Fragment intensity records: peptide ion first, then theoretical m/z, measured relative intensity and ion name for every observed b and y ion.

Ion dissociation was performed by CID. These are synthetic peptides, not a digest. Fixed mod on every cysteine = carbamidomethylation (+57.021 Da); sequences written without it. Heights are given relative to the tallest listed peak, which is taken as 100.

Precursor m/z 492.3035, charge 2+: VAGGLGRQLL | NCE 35
[884.531] 5 [y9]
[852.505] 11 [b9]
[813.494] 49 [y8]
[756.473] 7 [y7]
[739.421] 17 [b8]
[699.451] 9 [y6]
[611.362] 6 [b7]
[586.367] 69 [y5]
[529.346] 5 [y4]
[455.261] 5 [b6]
[442.769] 15 [y9++]
[426.756] 100 [b9++]
[407.251] 36 [y8++]
[398.240] 31 [b5]
[378.740] 3 [y7++]
[373.245] 3 [y3]
[370.214] 28 [b8++]
[350.229] 1 [y6++]
[285.156] 4 [b4]
[245.186] 7 [y2]
[228.134] 4 [b3]
[171.113] 12 [b2]

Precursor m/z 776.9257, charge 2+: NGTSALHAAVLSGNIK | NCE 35
[1406.739] 8 [b15]
[1293.655] 9 [b14]
[1280.732] 10 [y13]
[1193.700] 10 [y12]
[1179.612] 2 [b13]
[1122.663] 35 [y11]
[1035.558] 27 [b11]
[1009.579] 100 [y10]
[922.474] 25 [b10]
[872.520] 57 [y9]
[823.406] 12 [b9]
[801.483] 42 [y8]
[752.369] 26 [b8]
[730.446] 20 [y7]
[719.904] 11 [y15++]
[703.873] 8 [b15++]
[691.394] 14 [y14++]
[681.331] 28 [b7]
[647.331] 3 [b14++]
[640.870] 13 [y13++]
[631.377] 24 [y6]
[597.354] 5 [y12++]
[561.835] 4 [y11++]
[544.273] 3 [b6]
[518.293] 18 [y5]
[505.293] 5 [y10++]
[431.188] 11 [b5]
[374.240] 1 [y3]
[273.119] 2 [b3]
[260.197] 2 [y2]

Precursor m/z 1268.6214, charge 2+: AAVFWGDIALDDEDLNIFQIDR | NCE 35
[1961.945] 25 [y17]
[1904.924] 7 [y16]
[1858.886] 33 [b17]
[1789.897] 12 [y15]
[1745.802] 13 [b16]
[1676.813] 100 [y14]
[1631.759] 18 [b15]
[1605.776] 71 [y13]
[1518.675] 10 [b14]
[1492.691] 95 [y12]
[1403.648] 8 [b13]
[1377.664] 39 [y11]
[1274.605] 1 [b12]
[1262.638] 1 [y10]
[1197.584] 6 [y20++]
[1159.578] 14 [b11]
[1148.050] 34 [y19++]
[1133.595] 31 [y9]
[1074.516] 24 [y18++]
[1044.551] 25 [b10]
[1018.568] 31 [y8]
[981.476] 1 [y17++]
[952.965] 1 [y16++]
[931.467] 31 [b9]
[905.484] 68 [y7]
[895.452] 1 [y15++]
[860.430] 31 [b8]
[803.391] 2 [y13++]
[791.441] 25 [y6]
[747.346] 11 [b7]
[689.336] 1 [y11++]
[678.357] 76 [y5]
[632.319] 5 [b6]
[575.298] 10 [b5]
[531.289] 22 [y4]
[403.230] 6 [y3]
[389.218] 1 [b4]

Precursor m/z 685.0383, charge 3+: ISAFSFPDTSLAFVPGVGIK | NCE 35
[1237.610] 1 [b12]
[1000.619] 5 [y10]
[970.512] 2 [y19++]
[926.996] 4 [y18++]
[891.477] 2 [y17++]
[887.535] 22 [y9]
[817.943] 30 [y16++]
[816.498] 52 [y8]
[774.427] 4 [y15++]
[750.382] 3 [b7]
[700.893] 2 [y14++]
[669.429] 35 [y7]
[653.329] 20 [b6]
[652.366] 3 [y13++]
[594.853] 2 [y12++]
[570.361] 100 [y6]
[544.329] 2 [y11++]
[506.261] 3 [b5]
[500.813] 2 [y10++]
[473.308] 2 [y5]
[444.271] 8 [y9++]
[419.229] 4 [b4]
[408.753] 11 [y8++]
[335.218] 3 [y7++]
[317.218] 3 [y3]
[285.684] 7 [y6++]
[272.160] 2 [b3]

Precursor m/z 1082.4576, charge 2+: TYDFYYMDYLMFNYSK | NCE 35
[1930.770] 7 [b14]
[1899.797] 6 [y14]
[1784.770] 8 [y13]
[1767.707] 7 [b13]
[1653.664] 14 [b12]
[1637.701] 34 [y12]
[1506.596] 21 [b11]
[1474.638] 96 [y11]
[1375.555] 32 [b10]
[1311.575] 84 [y10]
[1262.471] 18 [b9]
[1180.534] 68 [y9]
[1099.408] 6 [b8]
[1065.507] 42 [y8]
[1031.934] 2 [y15++]
[984.381] 14 [b7]
[950.402] 4 [y14++]
[902.444] 49 [y7]
[892.889] 2 [y13++]
[853.340] 18 [b6]
[819.354] 3 [y12++]
[789.360] 100 [y6]
[690.277] 19 [b5]
[658.320] 63 [y5]
[656.291] 1 [y10++]
[527.214] 8 [b4]
[511.251] 35 [y4]
[397.208] 14 [y3]
[380.145] 12 [b3]

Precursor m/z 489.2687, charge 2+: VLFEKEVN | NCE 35
[878.462] 3 [y7]
[845.477] 17 [b7]
[765.378] 100 [y6]
[746.408] 2 [b6]
[618.309] 12 [y5]
[439.735] 6 [y7++]
[423.242] 2 [b7++]
[383.193] 18 [y6++]
[361.172] 2 [y3]
[360.228] 5 [b3]
[213.160] 29 [b2]

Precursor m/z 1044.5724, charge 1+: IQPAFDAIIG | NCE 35
[969.540] 100 [b9]
[856.456] 86 [b8]
[803.430] 29 [y8]
[743.372] 12 [b7]
[672.335] 3 [b6]
[557.308] 1 [b5]

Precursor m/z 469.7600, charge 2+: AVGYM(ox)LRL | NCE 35
[807.418] 4 [b7]
[768.407] 100 [y6]
[711.386] 7 [y5]
[651.317] 3 [b6]
[548.323] 14 [y4]
[538.233] 3 [b5]
[434.241] 11 [y7++]
[404.213] 30 [b7++]
[401.287] 7 [y3]
[391.198] 6 [b4]
[384.707] 27 [y6++]
[356.197] 2 [y5++]
[288.203] 4 [y2]
[228.134] 3 [b3]
[171.113] 20 [b2]

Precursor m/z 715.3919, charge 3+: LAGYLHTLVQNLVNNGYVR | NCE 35
[1422.810] 1 [b13]
[1323.742] 1 [b12]
[1210.658] 4 [b11]
[1096.615] 7 [b10]
[1048.553] 8 [y9]
[1016.042] 3 [y18++]
[985.528] 12 [b18++]
[980.524] 13 [y17++]
[968.556] 15 [b9]
[952.013] 2 [y16++]
[935.994] 7 [b17++]
[934.510] 5 [y8]
[870.481] 10 [y15++]
[869.488] 7 [b8]
[854.462] 5 [b16++]
[825.952] 14 [b15++]
[821.426] 100 [y7]
[768.930] 13 [b14++]
[756.404] 2 [b7]
[745.410] 3 [y13++]
[722.358] 64 [y6]
[694.886] 12 [y12++]
[662.375] 81 [b12++]
[655.356] 15 [b6]
[638.344] 11 [y11++]
[608.315] 18 [y5]
[605.833] 47 [b11++]
[588.810] 14 [y10++]
[548.811] 13 [b10++]
[524.780] 3 [y9++]
[494.272] 18 [y4]
[484.782] 2 [b9++]
[467.759] 5 [y8++]
[437.251] 6 [y3]
[411.217] 4 [y7++]
[328.182] 1 [b6++]
[274.187] 5 [y2]

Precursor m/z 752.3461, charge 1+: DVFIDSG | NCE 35
[677.314] 100 [b6]
[637.319] 4 [y6]
[590.282] 64 [b5]
[538.251] 28 [y5]
[475.255] 60 [b4]
[391.182] 12 [y4]
[362.171] 54 [b3]
[215.103] 1 [b2]

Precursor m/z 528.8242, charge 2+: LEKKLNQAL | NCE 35
[943.557] 4 [y8]
[925.547] 4 [b8]
[854.509] 9 [b7]
[814.515] 60 [y7]
[726.451] 9 [b6]
[686.420] 27 [y6]
[612.408] 26 [b5]
[558.325] 4 [y5]
[499.324] 10 [b4]
[472.282] 70 [y8++]
[463.277] 100 [b8++]
[445.241] 21 [y4]
[427.758] 11 [b7++]
[407.761] 98 [y7++]
[371.229] 6 [b3]
[363.729] 3 [b6++]
[331.198] 5 [y3]
[243.134] 35 [b2]
[203.139] 3 [y2]